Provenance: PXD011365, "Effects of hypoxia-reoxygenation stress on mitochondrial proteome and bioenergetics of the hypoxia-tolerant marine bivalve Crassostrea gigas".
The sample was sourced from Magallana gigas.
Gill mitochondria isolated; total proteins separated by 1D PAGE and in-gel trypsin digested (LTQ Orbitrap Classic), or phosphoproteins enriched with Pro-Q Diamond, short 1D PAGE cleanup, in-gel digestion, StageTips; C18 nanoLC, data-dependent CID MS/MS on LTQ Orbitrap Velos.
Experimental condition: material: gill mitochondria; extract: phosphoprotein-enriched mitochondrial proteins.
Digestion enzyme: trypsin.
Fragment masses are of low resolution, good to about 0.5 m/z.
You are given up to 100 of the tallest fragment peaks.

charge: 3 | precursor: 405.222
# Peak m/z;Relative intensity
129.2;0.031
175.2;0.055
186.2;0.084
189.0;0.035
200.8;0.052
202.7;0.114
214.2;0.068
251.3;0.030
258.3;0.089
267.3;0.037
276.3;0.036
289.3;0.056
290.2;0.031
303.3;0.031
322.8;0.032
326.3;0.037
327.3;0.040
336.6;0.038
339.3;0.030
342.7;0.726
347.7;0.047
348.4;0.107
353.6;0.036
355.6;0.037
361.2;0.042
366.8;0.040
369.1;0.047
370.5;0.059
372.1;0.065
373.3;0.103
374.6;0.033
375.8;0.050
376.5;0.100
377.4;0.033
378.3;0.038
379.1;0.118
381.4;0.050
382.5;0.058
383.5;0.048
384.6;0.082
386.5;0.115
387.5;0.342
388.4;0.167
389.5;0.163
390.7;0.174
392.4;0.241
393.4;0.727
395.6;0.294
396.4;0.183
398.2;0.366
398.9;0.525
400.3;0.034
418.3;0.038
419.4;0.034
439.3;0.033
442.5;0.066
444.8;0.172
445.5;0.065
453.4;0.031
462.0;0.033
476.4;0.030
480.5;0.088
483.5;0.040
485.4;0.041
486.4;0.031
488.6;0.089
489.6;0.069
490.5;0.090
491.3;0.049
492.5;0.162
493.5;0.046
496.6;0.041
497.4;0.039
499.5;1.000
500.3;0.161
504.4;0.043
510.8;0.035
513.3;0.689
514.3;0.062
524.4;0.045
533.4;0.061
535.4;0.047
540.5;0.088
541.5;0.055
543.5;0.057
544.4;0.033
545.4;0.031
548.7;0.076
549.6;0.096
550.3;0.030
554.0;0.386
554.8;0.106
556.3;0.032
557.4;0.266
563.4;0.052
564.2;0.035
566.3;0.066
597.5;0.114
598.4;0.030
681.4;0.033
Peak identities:
y1 +R 175.2
y3++ +TK 202.7
y4 +E 533.4
y7++ +LLE 444.8
y8++ +H 513.3
y8+++ 342.7
y9+++ +T 376.5
b2 +ST 189.0
b4 +HL 439.3
b6 +LE 681.4
Likeliest peptide: STHLLEETKR [98%]
Modified residues: none
Monoisotopic mass: 1212.6463 Da
Bonds covered: 7 of 9
Measured neutral mass: 1212.644 Da